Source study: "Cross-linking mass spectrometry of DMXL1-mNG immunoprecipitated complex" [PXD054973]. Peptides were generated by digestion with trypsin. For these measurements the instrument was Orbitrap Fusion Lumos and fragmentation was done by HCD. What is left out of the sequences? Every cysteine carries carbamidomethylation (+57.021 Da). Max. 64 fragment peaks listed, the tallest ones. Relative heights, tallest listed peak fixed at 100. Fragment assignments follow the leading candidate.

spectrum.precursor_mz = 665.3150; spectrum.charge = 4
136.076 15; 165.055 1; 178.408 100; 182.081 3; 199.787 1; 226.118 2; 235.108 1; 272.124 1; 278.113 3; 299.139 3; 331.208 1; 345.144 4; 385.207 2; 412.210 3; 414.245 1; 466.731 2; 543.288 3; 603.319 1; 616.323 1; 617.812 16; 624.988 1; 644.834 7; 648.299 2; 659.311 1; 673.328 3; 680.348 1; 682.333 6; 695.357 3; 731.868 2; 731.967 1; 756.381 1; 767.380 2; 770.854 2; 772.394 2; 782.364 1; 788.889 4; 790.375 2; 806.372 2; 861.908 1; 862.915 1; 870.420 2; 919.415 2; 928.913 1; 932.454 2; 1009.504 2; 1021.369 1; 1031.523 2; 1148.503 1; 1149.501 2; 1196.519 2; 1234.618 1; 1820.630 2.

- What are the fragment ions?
  imm(Y) 136.076, b2 235.108, DVG internal 272.124, y3 331.208, y11+++ 412.210, y5 543.288, y11++ 617.812, y12-H2O++ 673.328, y6 680.348, y12++ 682.333, y13++ 731.868, y7 767.380, y14++ 788.889, b7 790.375, y15-NH3++ 861.908, y15++ 870.420, b8 919.415, y9 1009.504, b10 1196.519, y11 1234.618

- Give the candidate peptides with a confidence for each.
  YAAQENLEYNVEPQEISHPDVGR - firm

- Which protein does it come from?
  F-box only protein 21 (FBXO21, O94952), residues 562 to 584.

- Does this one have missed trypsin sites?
  No.